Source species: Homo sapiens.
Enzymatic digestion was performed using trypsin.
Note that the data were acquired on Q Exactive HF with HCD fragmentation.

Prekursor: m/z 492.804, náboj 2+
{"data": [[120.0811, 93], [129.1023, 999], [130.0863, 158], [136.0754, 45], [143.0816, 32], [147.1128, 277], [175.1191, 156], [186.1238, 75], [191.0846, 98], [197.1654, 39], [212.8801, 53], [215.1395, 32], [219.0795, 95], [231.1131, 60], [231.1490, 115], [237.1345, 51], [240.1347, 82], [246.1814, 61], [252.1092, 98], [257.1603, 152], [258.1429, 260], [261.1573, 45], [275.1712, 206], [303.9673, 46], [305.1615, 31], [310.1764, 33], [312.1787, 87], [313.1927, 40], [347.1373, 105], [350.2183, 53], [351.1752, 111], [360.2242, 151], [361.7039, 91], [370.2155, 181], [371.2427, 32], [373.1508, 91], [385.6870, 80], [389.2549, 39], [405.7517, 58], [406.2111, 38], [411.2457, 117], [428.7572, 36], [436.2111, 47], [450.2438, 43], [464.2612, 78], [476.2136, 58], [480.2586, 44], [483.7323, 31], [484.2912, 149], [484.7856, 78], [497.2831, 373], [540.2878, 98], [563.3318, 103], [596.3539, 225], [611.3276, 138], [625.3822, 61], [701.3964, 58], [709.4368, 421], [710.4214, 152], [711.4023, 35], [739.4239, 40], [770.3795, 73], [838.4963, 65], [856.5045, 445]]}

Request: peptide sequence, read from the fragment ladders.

The precursor sits at m/z 492.804 with charge 2+, so the neutral mass is 983.593 Da.

From the C-terminus, the y series, with water plus one proton (19.018) as its origin:
y1 147.1128: +128.0950 = K
y2 246.1814: +99.0686 = V
y3 360.2242: +114.0428 = N
y4 497.2831: +137.0589 = H
y5 596.3539: +99.0708 = V
y6 709.4368: +113.0829 = L/I
y7 856.5045: +147.0677 = F
Spacing between the final y ion and MH+: 128.10 = K

b series, read from the N-terminus, starting from a proton (1.007):
b? 389.2549: +388.2476 = a gap that this step does not resolve
b? 625.3822: +236.1273 = a gap that may be H + V (this step gives no order)
b? 739.4239: +114.0417 = N
b? 838.4963: +99.0724 = V
Last b ion to MH+ minus water: 128.09 = K

The matched peptide is KFLVHNVK, calculated mass 983.592 Da. These steps cannot tell L from I.

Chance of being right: 0.99
Peak assignments: 120.0811: immonium F | 129.1023: y1-H2O | 130.0863: y1-NH3 | 147.1128: y1 | 246.1814: y2 | 313.1927: b5²⁺ | 350.2183: LVH internal | 351.1752: VHN internal | 360.2242: y3 | 361.7039: b6-NH3²⁺ | 370.2155: b6²⁺ | 371.2427: b3-H2O | 389.2549: b3 | 428.7572: y7²⁺ | 450.2438: VHNV internal | 464.2612: LVHN internal | 480.2586: y4-NH3 | 484.2912: p-NH3²⁺ | 497.2831: y4 | 596.3539: y5 | 625.3822: b5 | 709.4368: y6 | 739.4239: b6 | 838.4963: b7 | 856.5045: y7